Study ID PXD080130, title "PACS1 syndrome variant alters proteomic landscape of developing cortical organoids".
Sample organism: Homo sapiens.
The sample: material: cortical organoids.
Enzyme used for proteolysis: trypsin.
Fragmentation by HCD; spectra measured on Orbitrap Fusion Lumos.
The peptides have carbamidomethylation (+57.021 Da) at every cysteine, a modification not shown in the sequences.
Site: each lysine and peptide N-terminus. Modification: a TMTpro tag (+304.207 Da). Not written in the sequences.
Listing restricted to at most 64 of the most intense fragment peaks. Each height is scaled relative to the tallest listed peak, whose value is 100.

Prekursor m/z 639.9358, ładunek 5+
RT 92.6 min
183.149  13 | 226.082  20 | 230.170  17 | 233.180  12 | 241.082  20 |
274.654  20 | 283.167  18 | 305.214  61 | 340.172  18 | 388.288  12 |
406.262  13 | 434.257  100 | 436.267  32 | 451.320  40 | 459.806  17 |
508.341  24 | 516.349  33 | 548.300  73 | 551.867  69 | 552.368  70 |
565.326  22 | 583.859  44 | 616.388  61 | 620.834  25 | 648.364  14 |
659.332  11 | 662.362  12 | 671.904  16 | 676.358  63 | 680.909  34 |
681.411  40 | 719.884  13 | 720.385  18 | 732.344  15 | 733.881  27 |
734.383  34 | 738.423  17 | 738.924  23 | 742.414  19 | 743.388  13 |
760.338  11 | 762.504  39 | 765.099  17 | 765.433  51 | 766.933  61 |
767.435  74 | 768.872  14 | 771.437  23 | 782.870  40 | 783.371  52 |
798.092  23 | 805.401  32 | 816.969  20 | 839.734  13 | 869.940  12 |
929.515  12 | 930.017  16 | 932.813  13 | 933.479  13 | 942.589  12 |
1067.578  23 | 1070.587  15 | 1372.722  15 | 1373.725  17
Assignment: ENQEPLRS(+79.97)PEVGDEEALRPLTK (prob. 99%)
Theoretical neutral mass: 3194.6470 Da; Share of listed intensity explained: 65%; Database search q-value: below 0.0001; Protein match: Nestin (NES, P48681); Residues: 673-694
What each peak is:
cleaved tag 305.214
a1 406.262
b1 434.257
y1 451.320
y5++ 459.806
y6++ 516.349
b2 548.300
y7++ 551.867
y2 552.368
y8++ 616.388
b8-H3PO4++ 620.834
a3 648.364
b3-NH3 659.332
y9-H2O++ 671.904
b3 676.358
y9++ 680.909
y9++ iso1 681.411
b10-H3PO4++ 733.881
b10-H3PO4++ iso1 734.383
y10++ 738.423
y10++ iso1 738.924
int PLRS(+79.97)PE 760.338
y4 762.504
y11++ 766.933
y11++ iso1 767.435
b10++ 782.870
b10++ iso1 783.371
b4 805.401
y14++ 929.515
y14++ iso1 930.017